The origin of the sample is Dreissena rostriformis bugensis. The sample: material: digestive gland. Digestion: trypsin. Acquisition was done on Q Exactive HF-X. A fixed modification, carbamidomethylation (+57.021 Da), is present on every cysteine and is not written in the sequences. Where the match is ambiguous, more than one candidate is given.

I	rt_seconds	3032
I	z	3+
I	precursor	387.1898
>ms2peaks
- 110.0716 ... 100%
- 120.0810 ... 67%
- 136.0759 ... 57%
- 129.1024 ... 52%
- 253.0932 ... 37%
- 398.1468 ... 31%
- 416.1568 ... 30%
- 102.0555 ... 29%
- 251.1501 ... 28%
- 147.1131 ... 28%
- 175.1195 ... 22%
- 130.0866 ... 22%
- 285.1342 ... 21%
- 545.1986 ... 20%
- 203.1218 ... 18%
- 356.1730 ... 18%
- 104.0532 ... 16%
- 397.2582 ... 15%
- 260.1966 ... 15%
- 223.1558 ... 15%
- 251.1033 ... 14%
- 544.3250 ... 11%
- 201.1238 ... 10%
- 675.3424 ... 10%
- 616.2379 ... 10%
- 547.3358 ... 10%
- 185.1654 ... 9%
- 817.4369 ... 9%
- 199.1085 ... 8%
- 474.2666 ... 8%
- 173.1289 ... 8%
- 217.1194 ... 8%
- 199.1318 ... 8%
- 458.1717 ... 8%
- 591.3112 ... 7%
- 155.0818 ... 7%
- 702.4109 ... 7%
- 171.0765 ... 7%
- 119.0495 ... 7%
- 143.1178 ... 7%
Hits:
1. HDYEAFHLK, probability 99%
Precursor mass error: +1.5 ppm
Bond coverage: 7 of 8
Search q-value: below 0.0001
Measured neutral mass: 1158.548 Da
Residues whose order the peaks leave open: H1-D2
Matched peaks: immonium E (102.0555), immonium H (110.0716), immonium F (120.0810), y1-H2O (129.1024), y1-NH3 (130.0866), immonium Y (136.0759), y1 (147.1131), y3^2 (199.1318), HL-CO internal (223.1558), HL internal (251.1501), b2 (253.0932), y2 (260.1966), FH internal (285.1342), AFH internal (356.1730), y3 (397.2582), b3-H2O (398.1468), b3 (416.1568), y4 (544.3250), b4 (545.1986), b5 (616.2379)